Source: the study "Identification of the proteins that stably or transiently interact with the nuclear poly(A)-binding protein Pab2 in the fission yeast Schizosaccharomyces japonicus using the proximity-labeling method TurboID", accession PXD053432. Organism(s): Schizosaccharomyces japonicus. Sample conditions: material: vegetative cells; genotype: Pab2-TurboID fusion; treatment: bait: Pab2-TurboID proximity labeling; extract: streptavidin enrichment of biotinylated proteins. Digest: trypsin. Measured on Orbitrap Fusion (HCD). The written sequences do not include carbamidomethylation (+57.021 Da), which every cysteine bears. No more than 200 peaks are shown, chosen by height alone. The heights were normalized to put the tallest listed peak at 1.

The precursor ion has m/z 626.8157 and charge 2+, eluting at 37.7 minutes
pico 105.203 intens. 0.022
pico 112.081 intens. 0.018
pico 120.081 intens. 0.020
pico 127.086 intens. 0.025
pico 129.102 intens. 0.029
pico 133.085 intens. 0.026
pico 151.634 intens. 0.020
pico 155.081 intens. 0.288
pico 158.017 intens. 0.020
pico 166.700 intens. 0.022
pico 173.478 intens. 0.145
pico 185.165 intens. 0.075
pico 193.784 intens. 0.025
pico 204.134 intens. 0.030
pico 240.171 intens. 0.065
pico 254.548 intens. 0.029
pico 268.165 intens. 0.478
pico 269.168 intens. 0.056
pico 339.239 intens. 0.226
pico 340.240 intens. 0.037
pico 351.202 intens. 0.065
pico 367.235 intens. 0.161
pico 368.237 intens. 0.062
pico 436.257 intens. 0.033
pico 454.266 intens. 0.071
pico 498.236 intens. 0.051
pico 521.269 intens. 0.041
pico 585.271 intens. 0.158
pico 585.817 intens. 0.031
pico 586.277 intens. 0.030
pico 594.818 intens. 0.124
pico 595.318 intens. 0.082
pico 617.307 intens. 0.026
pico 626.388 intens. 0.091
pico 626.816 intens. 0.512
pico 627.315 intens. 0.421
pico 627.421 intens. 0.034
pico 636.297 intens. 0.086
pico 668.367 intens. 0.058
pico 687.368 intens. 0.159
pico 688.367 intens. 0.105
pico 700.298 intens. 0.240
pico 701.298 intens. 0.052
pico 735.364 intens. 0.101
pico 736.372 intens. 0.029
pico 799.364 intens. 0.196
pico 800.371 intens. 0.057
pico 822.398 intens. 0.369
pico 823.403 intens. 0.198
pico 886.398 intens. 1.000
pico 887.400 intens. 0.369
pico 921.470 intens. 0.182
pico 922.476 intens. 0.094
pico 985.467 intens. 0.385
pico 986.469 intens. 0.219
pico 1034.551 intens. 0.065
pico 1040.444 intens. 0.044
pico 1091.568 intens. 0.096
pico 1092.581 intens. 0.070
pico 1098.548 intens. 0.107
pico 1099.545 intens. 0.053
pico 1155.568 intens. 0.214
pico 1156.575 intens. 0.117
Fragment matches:
204.134	y_2 +GK
351.202	y_3 +F
498.236	y_4 +M(ox)
585.271	y_5 +S
700.298	y_6 +D
799.364	y_7 +V
886.398	y_8 +S
985.467	y_9 +V
1098.548	y_10 +L
1155.568	y_11 +G
155.081	b_2 +PG
268.165	b_3 +L
367.235	b_4 +V
454.266	b_5 +S
668.367	b_7 +VD
129.102	y_1-H2O
521.269	y_5-CH4SO
636.297	y_6-CH4SO
735.364	y_7-CH4SO
822.398	y_8-CH4SO
921.470	y_9-CH4SO
1034.551	y_10-CH4SO
1091.568	y_11-CH4SO
436.257	b_5-H2O
127.086	a_2
240.171	a_3
339.239	a_4
594.818	prec-CH4SO++
626.816	prec++
120.081	imm. F
269.168	b_3 isotope
340.240	a_4 isotope
368.237	b_4 isotope
586.277	y_5 isotope
595.318	prec-CH4SO++ isotope
627.315	prec++ isotope
701.298	y_6 isotope
736.372	y_7-CH4SO isotope
800.371	y_7 isotope
823.403	y_8-CH4SO isotope
887.400	y_8 isotope
922.476	y_9-CH4SO isotope
986.469	y_9 isotope
1092.581	y_11-CH4SO isotope
1099.545	y_10 isotope
1156.575	y_11 isotope
Best match: PGLVSVDSM(ox)FGK - 0.99
Modified residues: oxidation on M9
Formula: C55H89N13O18S
Error: -0.1 ppm
Share of listed intensity explained: 89%
Backbone bonds with an ion: 10 of 11
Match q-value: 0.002
From protein: Uncharacterized protein (eap1, B6K6G0)
Protein positions: 229-240
Order not shown by the fragments: G11-K12